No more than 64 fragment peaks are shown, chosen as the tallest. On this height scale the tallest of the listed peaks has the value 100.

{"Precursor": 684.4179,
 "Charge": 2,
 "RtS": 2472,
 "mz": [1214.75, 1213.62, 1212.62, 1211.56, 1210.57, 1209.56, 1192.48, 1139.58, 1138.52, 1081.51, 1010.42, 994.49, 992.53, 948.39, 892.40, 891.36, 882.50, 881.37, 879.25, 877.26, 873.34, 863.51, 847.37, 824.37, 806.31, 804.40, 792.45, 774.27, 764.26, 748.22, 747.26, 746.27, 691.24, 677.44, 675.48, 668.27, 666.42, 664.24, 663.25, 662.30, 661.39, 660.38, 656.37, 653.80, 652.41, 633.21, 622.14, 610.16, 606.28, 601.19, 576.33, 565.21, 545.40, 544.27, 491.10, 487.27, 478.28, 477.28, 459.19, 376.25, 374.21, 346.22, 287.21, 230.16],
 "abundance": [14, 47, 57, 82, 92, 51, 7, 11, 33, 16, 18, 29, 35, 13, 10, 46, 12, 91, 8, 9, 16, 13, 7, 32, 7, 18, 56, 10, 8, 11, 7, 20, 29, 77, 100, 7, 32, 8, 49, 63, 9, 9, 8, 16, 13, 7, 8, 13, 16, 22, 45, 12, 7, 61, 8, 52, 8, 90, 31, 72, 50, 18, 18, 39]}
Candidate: (+229.16)-GSLGFTVTK(+229.16)
Conf.: firm
Modifications: a TMT 6/10/11-plex tag on the N-terminus and a TMT 6/10/11-plex tag on K9
Formula: C57[13C]8H108N12[15N]2O17
Theoretical neutral mass: 1366.8226 Da
Precursor error: -1.0 ppm
Share of listed intensity explained: 54%
Backbone bonds with an ion: 8 of 8
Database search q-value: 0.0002
Species: Homo sapiens
Measured neutral mass: 1366.821 Da
Assignments: 287.21 -> b1+, 346.22 -> a2+, 374.21 -> b2+, 376.25 -> y1+, 459.19 -> a3+, 477.28 -> y2+, 478.28 -> y2+ isotope, 487.27 -> b3+, 544.27 -> b4+, 545.40 -> b4+ isotope, 576.33 -> y3+, 660.38 -> y4-NH3+, 675.48 -> precursor-H2O++, 677.44 -> y4+, 691.24 -> b5+, 792.45 -> b6+, 806.31 -> y5-H2O+, 824.37 -> y5+, 863.51 -> y6-H2O+ or a7+, 881.37 -> y6+, 882.50 -> y6+ isotope, 891.36 -> b7+, 892.40 -> b7+ isotope, 992.53 -> b8+, 994.49 -> y7+, 1081.51 -> y8+

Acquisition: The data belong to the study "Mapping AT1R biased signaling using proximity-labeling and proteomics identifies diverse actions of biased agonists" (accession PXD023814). The sample was prepared from Homo sapiens. Conditions of this sample: material: cells (streptavidin-enriched proximity-labeled proteins); genotype: doxycycline-inducible AT1R-APEX overexpression; extract: biotin-streptavidin enrichment; method: TMT multiplexed labeling, Orbitrap. The digestion used trypsin. Fragmentation was carried out by CID. The fragment scans are low resolution (about ±0.5 m/z).